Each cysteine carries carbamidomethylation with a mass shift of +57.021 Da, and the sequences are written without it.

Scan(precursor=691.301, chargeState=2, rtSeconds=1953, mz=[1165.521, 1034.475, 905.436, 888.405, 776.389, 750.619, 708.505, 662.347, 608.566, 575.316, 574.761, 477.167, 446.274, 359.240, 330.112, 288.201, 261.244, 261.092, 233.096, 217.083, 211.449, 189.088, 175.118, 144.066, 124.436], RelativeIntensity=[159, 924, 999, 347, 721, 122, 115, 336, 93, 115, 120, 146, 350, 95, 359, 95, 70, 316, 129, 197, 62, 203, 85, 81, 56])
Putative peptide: DTMEENSESALR (0.99)
Modified residues: none | Theoretical neutral mass: 1380.5827 Da | Bonds covered: 10 of 11 | Source protein: Tyrosine-protein phosphatase non-receptor type 2 (PTPN2, P17706) | Organism: Homo sapiens | Precursor neutral mass: 1380.587 Da | Order taken from the database: D1-T2
Ions assigned: {"y1": 175.12, "y2": 288.20, "y3": 359.24, "y4": 446.27, "y5": 575.32, "y6": 662.35, "y7": 776.39, "y8": 905.44, "y9": 1034.48, "y10": 1165.52, "b2": 217.08, "b4": 477.17, "y8-17": 888.41, "b3-18": 330.11, "a2": 189.09, "TM internal": 233.10, "ME internal": 261.09}

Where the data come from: The sample analysed here came from Homo sapiens. Frag. method: HCD.